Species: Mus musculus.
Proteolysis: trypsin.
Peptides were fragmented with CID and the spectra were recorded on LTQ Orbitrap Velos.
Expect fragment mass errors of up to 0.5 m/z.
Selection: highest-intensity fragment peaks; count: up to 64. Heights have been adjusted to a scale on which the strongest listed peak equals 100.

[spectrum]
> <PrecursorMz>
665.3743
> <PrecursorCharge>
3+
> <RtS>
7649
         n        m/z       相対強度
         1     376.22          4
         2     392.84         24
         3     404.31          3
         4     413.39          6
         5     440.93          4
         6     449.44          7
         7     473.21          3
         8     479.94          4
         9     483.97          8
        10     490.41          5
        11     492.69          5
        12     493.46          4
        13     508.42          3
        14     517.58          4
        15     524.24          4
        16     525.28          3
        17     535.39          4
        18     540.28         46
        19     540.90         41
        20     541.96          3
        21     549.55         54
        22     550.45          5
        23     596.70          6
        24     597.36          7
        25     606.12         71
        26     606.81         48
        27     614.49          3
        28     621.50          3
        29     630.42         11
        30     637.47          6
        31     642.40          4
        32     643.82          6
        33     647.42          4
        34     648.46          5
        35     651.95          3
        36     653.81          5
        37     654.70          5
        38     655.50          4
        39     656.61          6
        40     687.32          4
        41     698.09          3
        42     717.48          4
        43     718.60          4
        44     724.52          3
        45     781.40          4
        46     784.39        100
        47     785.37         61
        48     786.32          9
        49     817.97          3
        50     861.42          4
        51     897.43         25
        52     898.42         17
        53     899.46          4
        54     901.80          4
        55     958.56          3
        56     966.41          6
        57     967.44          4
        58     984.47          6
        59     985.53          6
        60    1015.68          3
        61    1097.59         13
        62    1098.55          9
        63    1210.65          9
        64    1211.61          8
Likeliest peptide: [TMT6plex]-ALQLC[Nethylmaleimide]TLLPYYSVR
Certainty: almost certain
Lower-ranked matches: none
Modified residues: a TMT 6/10/11-plex tag on the N-terminus and N-ethylmaleimide on C5
Calculated mass: 1993.0910 Da
Error: +5.1 ppm
Share of listed intensity explained: 60%
Observed mass: 1993.101 Da
Peaks accounted for: {"784.39": "y6", "606.12": "b8++", "785.37": "y6 iso1", "549.55": "b7++", "540.28": "b7-H2O++", "897.43": "y7", "392.84": "y6++", "898.42": "y7 iso1", "1097.59": "b7", "1098.55": "b7 iso1", "1210.65": "b8", "1211.61": "b8 iso1", "984.47": "b6", "524.24": "y4", "687.32": "y5"}